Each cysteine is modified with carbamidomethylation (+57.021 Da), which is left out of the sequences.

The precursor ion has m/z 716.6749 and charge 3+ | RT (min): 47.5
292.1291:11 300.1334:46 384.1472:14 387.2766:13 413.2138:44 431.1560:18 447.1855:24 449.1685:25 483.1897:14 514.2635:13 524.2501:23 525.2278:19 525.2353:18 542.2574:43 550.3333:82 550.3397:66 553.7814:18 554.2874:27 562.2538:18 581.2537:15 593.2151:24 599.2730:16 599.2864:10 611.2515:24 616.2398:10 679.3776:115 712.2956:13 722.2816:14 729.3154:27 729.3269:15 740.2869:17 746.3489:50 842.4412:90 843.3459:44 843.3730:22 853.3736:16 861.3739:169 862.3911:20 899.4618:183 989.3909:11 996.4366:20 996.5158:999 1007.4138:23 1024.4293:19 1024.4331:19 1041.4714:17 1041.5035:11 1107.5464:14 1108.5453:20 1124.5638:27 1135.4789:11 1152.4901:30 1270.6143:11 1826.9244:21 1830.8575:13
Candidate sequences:
* NGQIEGFDYQPGYEYVLR - high, 99%
Modified residues: none
Calculated monoisotopic mass: 2146.9960 Da
Precursor mass error: +3.2 ppm
Backbone bonds with an ion: 13 of 17
Protein's organism: Chryseobacterium nematophagum
Observed mass: 2147.003 Da
Specificity: one end was not made by the enzyme
Order not fixed by the main ion series: N1-Q3, V16-R18
What each peak is:
292.13 → YQ internal
300.13 → b3+
387.28 → y3+
413.21 → b4+
447.19 → PGYE internal
449.17 → EGFD internal
483.19 → GFDY internal
514.26 → a5+
524.25 → b5-H2O+
525.23 → b5-NH3+
542.26 → b5+
550.33 → y4+
553.78 → y9-H2O++
554.29 → y9-NH3++
599.27 → b6+
679.38 → y5+
729.32 → b7-NH3+
746.35 → b7+
842.44 → y6+
843.37 → b8-H2O+
861.37 → b8+
899.46 → y7+
996.44 → a9+
996.52 → y8+
1007.41 → b9-NH3+
1024.43 → b9+
1107.55 → y9-NH3+
1124.56 → y9+
1135.48 → b10-NH3+
1152.49 → b10+
1270.61 → y10-NH3+
1830.86 → y15-H2O+

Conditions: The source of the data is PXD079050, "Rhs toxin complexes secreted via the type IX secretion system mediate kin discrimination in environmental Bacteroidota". In terms of species, the sample is from Chryseobacterium nematophagum. Experimental condition: material: culture supernatant (secreted proteins); genotype: wild type; time: overnight culture; extract: TCA precipitation. Cleaved with trypsin. Analysis was carried out on timsTOF HT.